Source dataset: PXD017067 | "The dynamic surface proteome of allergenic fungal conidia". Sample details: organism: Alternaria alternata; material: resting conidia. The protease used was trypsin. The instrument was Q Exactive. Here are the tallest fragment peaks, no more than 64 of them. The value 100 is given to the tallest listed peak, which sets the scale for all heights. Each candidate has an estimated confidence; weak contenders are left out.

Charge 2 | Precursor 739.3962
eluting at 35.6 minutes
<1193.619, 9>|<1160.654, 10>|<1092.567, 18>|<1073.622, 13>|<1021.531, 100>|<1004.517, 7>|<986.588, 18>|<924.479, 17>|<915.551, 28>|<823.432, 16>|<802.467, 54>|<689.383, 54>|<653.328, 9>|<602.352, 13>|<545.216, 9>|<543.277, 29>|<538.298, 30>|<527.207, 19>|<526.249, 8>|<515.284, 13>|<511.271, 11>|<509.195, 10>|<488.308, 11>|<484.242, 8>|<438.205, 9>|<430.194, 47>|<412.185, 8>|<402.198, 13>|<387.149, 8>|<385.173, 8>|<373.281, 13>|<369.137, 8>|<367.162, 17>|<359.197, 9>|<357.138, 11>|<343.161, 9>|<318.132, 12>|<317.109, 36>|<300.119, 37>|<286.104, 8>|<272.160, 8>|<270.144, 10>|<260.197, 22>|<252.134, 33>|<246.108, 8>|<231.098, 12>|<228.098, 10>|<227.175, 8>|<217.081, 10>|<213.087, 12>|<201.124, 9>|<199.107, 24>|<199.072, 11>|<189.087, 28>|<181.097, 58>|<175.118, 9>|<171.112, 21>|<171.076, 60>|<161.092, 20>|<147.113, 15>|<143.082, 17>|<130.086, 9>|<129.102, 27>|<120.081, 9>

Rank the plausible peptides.
STESSAIISNDILK, 90%

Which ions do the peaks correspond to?
y1-H2O	129.102
y1-NH3	130.086
y1	147.113
a2	161.092
b2-H2O	171.076
b2	189.087
int SSA-H2O	228.098
int SSA	246.108
y2	260.197
int SAI	272.160
b3-H2O	300.119
int SND	317.109
b3	318.132
int NDI	343.161
y3	373.281
b4-H2O	387.149
int ISND	430.194
y4	488.308
b6-H2O	545.216
y5	602.352
y6	689.383
y7	802.467
y8	915.551
y9	986.588
y10	1073.622
y11	1160.654

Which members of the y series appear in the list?
y1, y2, y3, y4, y5, y6, y7, y8, y9, y10 and y11.

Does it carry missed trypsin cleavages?
The peptide contains none.